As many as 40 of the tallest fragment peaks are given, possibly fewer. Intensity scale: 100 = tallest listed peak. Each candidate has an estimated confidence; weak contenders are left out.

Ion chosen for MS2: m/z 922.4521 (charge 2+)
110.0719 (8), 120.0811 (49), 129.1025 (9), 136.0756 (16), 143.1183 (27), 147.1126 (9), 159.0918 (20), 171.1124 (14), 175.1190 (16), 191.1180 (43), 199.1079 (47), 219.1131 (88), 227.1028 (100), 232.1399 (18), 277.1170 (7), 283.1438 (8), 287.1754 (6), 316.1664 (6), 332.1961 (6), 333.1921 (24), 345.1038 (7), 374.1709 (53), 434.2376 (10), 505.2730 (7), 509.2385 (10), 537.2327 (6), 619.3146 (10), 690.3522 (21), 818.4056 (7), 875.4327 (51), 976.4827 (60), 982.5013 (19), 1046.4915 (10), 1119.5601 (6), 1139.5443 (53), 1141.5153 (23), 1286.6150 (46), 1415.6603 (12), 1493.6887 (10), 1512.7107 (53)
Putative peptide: FALPEFYTGQANASTAR
Assignment confidence: firm, 99%
Mods: none | Chemical formula: C83H122N22O26 | Calculated mass: 1842.8901 Da | Precursor error: -0.2 ppm | Backbone bonds with an ion: 13 of 16 | Species: Cupriavidus necator | Measured neutral mass: 1842.890 Da | Residues whose order the peaks leave open: F1-A2, S14-A16
Identified fragments: [(175.1190, "y1"), (434.2376, "y4"), (505.2730, "y5"), (619.3146, "y6"), (690.3522, "y7"), (818.4056, "y8"), (875.4327, "y9"), (976.4827, "y10"), (1139.5443, "y11"), (1286.6150, "y12"), (1415.6603, "y13"), (1512.7107, "y14"), (219.1131, "b2"), (332.1961, "b3"), (191.1180, "a2"), (199.1079, "int(PE-CO)"), (227.1028, "int(PE)"), (277.1170, "int(EF)"), (374.1709, "int(PEF)"), (537.2327, "int(PEFY)"), (120.0811, "imm F"), (136.0756, "imm Y")]

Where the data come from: The sample is from Cupriavidus necator H16. Cleavage enzyme: trypsin. MS instrument: Q Exactive HF. Processing: isotope clusters collapsed and converted to charge 1; other peaks left as measured.